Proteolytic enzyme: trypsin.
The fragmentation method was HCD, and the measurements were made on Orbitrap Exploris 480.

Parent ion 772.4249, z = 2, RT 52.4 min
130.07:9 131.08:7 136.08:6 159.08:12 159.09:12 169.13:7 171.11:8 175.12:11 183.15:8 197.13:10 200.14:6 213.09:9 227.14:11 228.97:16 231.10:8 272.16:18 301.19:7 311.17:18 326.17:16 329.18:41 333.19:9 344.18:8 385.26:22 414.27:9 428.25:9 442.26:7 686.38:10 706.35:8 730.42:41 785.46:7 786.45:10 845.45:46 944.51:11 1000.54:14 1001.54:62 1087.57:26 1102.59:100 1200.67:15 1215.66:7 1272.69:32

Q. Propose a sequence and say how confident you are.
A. ETILSSQVVSDPLR (0.90)

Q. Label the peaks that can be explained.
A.
* 1087.57 = y10
* 385.26 = y3
* 326.17 = b3-H2O
* 1200.67 = y11
* 1000.54 = y9
* 175.12 = y1
* 686.38 = y6
* 213.09 = b2-H2O
* 344.18 = b3
* 231.10 = b2
* 785.46 = y7

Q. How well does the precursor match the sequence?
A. Theory gives m/z 772.4199; the error is then +6.4 ppm.

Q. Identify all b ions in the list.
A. b2 and b3.

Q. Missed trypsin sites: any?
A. Zero.